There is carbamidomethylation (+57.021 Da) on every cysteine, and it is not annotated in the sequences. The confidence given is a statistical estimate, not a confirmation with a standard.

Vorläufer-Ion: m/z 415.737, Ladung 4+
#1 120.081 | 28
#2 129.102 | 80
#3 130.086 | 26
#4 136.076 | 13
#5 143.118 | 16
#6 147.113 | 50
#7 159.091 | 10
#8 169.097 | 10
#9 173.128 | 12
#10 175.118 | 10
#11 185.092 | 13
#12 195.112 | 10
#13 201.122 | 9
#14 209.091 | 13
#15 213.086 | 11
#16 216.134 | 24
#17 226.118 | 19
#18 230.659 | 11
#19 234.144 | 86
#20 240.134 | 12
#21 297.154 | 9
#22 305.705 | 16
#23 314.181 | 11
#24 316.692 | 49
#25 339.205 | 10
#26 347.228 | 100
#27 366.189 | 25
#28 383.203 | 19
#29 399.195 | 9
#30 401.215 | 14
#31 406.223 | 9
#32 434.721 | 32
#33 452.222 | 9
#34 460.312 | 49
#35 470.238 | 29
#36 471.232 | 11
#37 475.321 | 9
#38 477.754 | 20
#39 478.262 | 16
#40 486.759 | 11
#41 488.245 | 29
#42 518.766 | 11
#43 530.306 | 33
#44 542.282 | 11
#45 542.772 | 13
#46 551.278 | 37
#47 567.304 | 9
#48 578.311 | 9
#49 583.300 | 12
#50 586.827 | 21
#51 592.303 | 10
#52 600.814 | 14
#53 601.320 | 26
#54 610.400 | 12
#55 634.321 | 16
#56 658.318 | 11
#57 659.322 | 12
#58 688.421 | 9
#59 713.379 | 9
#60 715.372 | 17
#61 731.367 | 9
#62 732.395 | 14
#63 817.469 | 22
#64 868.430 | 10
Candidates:
  KGQSSINKEEVILSK: confident, 99%
Modifications: none
Bond coverage: 12 of 14
From protein: Outer kinetochore KNL1 complex subunit KNL1 (KNL1, Q8NG31)
Organism: Homo sapiens
Precursor neutral mass: 1658.919 Da
Stretches of unproven order: K1-Q3
Fragment annotation: 129.102 (y1-18), 130.086 (y1-17), 147.113 (y1), 169.097 (b2-17), 173.128 (internal-SI-28), 201.122 (internal-SI), 216.134 (y2-18), 230.659 (y4^2), 234.144 (y2), 297.154 (b3-17), 314.181 (b3), 347.228 (y3), 383.203 (b4-18), 401.215 (b4), 460.312 (y4), 470.238 (b5-18), 477.754 (b9-18^2), 486.759 (b9^2), 488.245 (b5), 530.306 (y9^2), 542.772 (b10-17^2), 551.278 (b10^2), 592.303 (b11-17^2), 600.814 (b11^2), 688.421 (y6), 715.372 (b7), 817.469 (y7)

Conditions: The biological source of the sample is Homo sapiens. Proteins were cut into peptides with trypsin. Fragmentation type: HCD.